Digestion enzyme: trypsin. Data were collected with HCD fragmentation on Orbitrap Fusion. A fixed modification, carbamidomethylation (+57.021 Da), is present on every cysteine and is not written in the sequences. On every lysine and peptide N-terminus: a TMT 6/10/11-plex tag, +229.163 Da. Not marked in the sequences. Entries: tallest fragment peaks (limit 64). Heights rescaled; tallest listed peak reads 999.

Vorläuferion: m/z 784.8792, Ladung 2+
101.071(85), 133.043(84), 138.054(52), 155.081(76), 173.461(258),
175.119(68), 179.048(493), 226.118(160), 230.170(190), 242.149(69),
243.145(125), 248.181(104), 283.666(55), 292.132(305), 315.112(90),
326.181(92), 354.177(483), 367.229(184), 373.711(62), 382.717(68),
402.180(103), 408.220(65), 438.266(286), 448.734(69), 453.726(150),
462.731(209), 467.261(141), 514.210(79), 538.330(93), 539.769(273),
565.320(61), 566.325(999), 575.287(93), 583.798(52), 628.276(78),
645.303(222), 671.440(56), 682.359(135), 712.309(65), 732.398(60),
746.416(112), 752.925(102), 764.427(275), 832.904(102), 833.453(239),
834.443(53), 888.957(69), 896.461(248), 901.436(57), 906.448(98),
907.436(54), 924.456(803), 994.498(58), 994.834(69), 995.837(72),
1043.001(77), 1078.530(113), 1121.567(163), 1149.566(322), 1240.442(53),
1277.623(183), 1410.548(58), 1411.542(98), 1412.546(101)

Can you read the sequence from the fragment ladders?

The precursor's neutral mass is 1567.744 Da, given m/z 784.8792 and charge 2+.

y ladder (C-terminus first), start = water + proton (19.018):
y1 179.048: +160.030 = C(+57.02)
y2 292.132: +113.084 = L/I
y? 645.303: +353.171 = a gap, not read here
MH+ exceeds the last y ion by 923.45, corresponding to a gap, not read here

b series from the N-terminal end, starting value H+ (1.007):
b1 367.229: +366.222 = H with the terminal +229.16
b2 438.266: +71.037 = A
b3 566.325: +128.059 = Q
b5 764.427: +198.102 = possibly P + T (order not shown)
b6 924.456: +160.029 = C(+57.02)
b8 1078.530: +154.074 = possibly G + P (order not shown)
b9 1149.566: +71.036 = A
b10 1277.623: +128.057 = Q
From: last b ion; to: whole peptide (MH+ - H2O); difference: 273.12 = possibly C(+57.02) + L/I, or S + W (order not shown)

The steps fix HAQ<198.102>C<154.074>AQLC, where a mass stands for residues that they leave open. I and L are not distinguished.

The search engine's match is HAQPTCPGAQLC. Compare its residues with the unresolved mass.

198.102 = PT (calculated 198.100)
154.074 = PG (calculated 154.074)
Peptide mass: 1567.744 Da (calculated).

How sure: 0.99
Peak assignments: 566.325: b3; 924.456: b6; 179.048: y1; 354.177: int PGAQ; 1149.566: b9; 292.132: y2; 438.266: b2; 764.427: b5; 539.769: b8++; 896.461: a6; 645.303: y6; 462.731: b6++; 230.170: tag ion; 367.229: b1; 1277.623: b10; 1121.567: a9; 226.118: int QP; 453.726: b6-H2O++; 467.261: int PGAQL; 1078.530: b8; 746.416: b5-H2O; 402.180: y3-H2O; 906.448: b6-H2O; 575.287: b9++; 538.330: a3; 315.112: int CPG; 101.071: imm Q; 133.043: imm C(cam); 628.276: y6-NH3; 155.081: int PG; 242.149: int QL; 907.436: b6-NH3